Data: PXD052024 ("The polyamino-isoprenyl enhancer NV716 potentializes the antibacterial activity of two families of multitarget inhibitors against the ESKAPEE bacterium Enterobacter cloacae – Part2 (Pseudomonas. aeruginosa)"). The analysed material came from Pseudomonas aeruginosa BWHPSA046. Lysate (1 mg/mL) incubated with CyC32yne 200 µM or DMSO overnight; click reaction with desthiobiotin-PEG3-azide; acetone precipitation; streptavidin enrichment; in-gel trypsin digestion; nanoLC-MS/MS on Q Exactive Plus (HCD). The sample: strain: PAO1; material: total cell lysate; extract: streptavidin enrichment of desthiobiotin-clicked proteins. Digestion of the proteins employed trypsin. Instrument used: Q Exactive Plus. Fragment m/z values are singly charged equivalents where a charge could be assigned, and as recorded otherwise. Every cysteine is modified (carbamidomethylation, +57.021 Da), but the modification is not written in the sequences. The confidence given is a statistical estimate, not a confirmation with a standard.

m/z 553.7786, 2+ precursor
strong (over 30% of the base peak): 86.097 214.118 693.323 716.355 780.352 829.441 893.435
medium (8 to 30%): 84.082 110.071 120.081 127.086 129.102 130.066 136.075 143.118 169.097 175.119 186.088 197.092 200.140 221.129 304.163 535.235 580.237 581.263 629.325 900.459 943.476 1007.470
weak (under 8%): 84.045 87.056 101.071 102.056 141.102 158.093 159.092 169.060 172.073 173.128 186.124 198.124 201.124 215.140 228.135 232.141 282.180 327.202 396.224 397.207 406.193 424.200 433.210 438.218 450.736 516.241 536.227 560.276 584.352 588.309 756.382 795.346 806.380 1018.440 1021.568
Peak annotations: 84.05 -> immonium E-H2O, 86.10 -> immonium L/I, 87.06 -> immonium N, 102.06 -> immonium E, 158.09 -> y1-NH3, 173.13 -> internal LS-CO, 175.12 -> y1, 186.12 -> a2, 197.09 -> b2-NH3, 200.14 -> internal NL-CO, 201.12 -> internal LS, 214.12 -> b2, 228.14 -> internal NL, 304.16 -> y2, 327.20 -> b3, 396.22 -> b4-H2O, 397.21 -> b4-NH3, 433.21 -> y3, 438.22 -> y7-H2O^2+, 516.24 -> y4-CH4SO, 580.24 -> y4, 629.33 -> y5-CH4SO, 693.32 -> y5, 716.36 -> y6-CH4SO, 780.35 -> y6, 829.44 -> y7-CH4SO, 893.44 -> y7, 943.48 -> y8-CH4SO, 1007.47 -> y8
Likeliest peptide: VNLSLM[Oxidation]EER [99%]
Molecular formula: C45H79N13O17S
Calculated mass: 1105.5438 Da
Precursor mass error: -1.0 ppm
Share of listed intensity explained: 66%
Cleavages seen: 8 of 8
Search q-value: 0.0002
Source protein: Peptide chain release factor 3 (prfC, Q9HXB0)
Taxon: Pseudomonas aeruginosa
Stretches of unproven order: none